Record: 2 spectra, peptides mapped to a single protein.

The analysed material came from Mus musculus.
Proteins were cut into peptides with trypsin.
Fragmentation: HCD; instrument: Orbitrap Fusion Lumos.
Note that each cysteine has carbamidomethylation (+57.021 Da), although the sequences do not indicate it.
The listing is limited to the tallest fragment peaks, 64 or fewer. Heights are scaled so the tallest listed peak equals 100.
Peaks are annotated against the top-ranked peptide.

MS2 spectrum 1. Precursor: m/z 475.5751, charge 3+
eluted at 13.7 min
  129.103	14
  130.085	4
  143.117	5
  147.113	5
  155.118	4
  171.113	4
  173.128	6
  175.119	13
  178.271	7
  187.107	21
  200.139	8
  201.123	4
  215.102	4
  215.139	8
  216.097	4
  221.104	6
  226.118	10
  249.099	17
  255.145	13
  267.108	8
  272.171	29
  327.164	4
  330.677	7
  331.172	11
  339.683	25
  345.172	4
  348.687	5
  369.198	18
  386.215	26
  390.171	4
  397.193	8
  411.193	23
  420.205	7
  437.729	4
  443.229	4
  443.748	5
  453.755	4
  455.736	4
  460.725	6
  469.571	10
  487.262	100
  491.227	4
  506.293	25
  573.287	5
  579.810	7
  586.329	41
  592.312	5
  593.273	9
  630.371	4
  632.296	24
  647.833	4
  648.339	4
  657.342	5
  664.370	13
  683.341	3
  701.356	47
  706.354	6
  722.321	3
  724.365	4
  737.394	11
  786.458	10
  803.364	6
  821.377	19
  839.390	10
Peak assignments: 173.128: internal SL-CO; 175.119: y1; 187.107: internal DV-CO; 201.123: internal SL; 215.102: internal DV; 216.097: internal TN; 249.099: b2-H2O; 255.145: y2-NH3; 267.108: b2; 272.171: y2; 386.215: y3; 411.193: b7-H2O++; 460.725: b8-H2O++; 469.571: precursor-H2O+++; 487.262: y4; 579.810: y10++; 586.329: y5; 593.273: b5-H2O; 648.339: y11++; 683.341: y6-H2O; 701.356: y6; 706.354: b6-H2O; 724.365: b6; 821.377: b7-H2O; 839.390: b7
Best hit: EHKESLDVTNPR
ID confidence: high

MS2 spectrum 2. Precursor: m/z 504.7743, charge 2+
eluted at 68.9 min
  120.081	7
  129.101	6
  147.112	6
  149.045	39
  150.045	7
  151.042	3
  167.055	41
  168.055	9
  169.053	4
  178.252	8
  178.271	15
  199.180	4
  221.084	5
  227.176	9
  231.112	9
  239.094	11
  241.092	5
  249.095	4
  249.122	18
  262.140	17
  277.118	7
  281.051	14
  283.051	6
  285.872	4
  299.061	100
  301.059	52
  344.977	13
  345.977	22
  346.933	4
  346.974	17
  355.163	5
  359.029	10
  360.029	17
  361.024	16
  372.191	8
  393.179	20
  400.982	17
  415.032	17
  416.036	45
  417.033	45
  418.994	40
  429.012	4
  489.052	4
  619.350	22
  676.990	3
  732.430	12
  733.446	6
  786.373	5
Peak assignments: 120.081: imm F; 129.101: y1-H2O; 147.112: y1; 249.122: a2; 262.140: y2; 277.118: b2; 372.191: b3-H2O; 393.179: y3; 619.350: y5; 732.430: y6
Best hit: EFLILMDK
ID confidence: high

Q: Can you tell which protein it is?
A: Cytochrome P450 2C29 (Cyp2c29, Q64458).

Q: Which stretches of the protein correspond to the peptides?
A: EFLILMDK (193-200), EHKESLDVTNPR (250-261).

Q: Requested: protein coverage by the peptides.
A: covered=20; length=490 residues; coverage=4%